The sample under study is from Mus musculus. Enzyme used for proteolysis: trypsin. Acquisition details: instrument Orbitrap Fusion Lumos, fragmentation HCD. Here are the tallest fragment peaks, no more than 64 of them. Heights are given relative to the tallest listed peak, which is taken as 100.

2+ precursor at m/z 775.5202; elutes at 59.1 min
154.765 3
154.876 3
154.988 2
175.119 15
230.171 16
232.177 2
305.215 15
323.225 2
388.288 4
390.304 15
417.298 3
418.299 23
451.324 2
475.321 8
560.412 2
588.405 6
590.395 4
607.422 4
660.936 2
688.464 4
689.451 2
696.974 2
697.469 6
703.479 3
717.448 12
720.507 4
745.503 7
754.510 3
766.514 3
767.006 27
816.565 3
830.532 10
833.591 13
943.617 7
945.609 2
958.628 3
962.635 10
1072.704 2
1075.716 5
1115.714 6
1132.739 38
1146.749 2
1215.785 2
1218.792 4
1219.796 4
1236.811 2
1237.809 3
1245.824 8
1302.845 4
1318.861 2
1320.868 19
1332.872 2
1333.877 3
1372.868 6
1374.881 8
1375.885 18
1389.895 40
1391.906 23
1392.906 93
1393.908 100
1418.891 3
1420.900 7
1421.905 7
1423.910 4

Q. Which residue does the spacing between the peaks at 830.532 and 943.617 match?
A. The interval measures 113.085 and matches leucine or isoleucine (L/I), residue mass 113.084.

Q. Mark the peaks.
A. y1 +R 175.119, y2 +K(+304.21) 607.422, y3 +I 720.507, y4 +I 833.591, y4^2 417.298, y5 +E 962.635, y6 +I 1075.716, y7 +G 1132.739, b1 +(+304.21)-I 418.299, b2 +G 475.321, b3 +I 588.405, b4 +E 717.448, b5 +I 830.532, b6 +I 943.617, b7^2 +K(+304.21) 688.464, y2-NH3 590.395, y3-NH3 703.479, y4-NH3 816.565, y5-NH3 945.609, y7-NH3 1115.714, a1 390.304, a3 560.412, a4 689.451, precursor-H2O^2 766.514, precursor-NH3^2 767.006, whole tag 305.215

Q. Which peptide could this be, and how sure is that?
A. (+304.21)-IGIEIIK(+304.21)R
Conf.: near certain, 99%

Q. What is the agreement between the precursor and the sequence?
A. Calculated m/z: 775.5179; error: +3.0 ppm.

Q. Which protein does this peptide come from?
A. 60 kDa heat shock protein, mitochondrial (Hspd1, P63038), residues 463 to 470.

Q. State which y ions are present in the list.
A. y1, y2, y3, y4, y5, y6 and y7.

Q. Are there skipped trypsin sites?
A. 1 found, after K7.